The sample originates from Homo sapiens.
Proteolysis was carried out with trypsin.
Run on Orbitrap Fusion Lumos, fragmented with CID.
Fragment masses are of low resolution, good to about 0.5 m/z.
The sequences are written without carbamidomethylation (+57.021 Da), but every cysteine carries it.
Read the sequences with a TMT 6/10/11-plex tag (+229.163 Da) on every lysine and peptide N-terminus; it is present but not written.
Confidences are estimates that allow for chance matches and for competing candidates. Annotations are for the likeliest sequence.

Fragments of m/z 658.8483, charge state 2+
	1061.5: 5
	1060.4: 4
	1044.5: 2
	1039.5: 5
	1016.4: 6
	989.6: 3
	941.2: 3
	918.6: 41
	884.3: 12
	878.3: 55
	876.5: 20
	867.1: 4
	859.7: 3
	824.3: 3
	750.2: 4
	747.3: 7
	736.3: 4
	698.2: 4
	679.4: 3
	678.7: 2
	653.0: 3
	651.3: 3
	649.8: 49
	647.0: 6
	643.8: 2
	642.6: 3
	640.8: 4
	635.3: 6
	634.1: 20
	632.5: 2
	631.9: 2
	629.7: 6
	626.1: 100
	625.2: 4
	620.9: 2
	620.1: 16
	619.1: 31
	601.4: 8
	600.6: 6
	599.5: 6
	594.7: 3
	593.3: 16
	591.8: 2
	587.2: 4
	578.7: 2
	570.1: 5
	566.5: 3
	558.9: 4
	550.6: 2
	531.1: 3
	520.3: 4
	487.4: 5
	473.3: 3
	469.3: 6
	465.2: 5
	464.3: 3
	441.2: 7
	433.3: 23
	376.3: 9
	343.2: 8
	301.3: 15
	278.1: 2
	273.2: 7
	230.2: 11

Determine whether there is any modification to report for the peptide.
Yes - phosphorylation on S8.

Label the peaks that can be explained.
- y3+ +PAR, 343.2
- y7++, 376.3
- y10+ +PAP, 1016.4
- b1+ +A, 301.3
- b3+ +PA, 469.3
- b4+ +P, 566.5
- b5+ +L, 679.4
- b6+ +G, 736.3
- y10-H3PO4+, 918.6
- b8-H3PO4+, 876.5
- b10-H3PO4+, 1044.5
- a1+, 273.2
- p-H2O++, 649.8

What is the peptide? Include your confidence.
APAPLGAS(+79.97)PAR
Confidence: confident, 99%
Alternatives: none in contention

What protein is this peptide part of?
Zinc finger protein ZXDC (ZXDC, Q2QGD7), residues 27 to 37.

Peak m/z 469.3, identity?
Peak at m/z 469.3, assigned b3+: the first 3 residues (APA), charge 1+.

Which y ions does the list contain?
y3, y7 and y10.

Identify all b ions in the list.
b1, b3, b4, b5 and b6.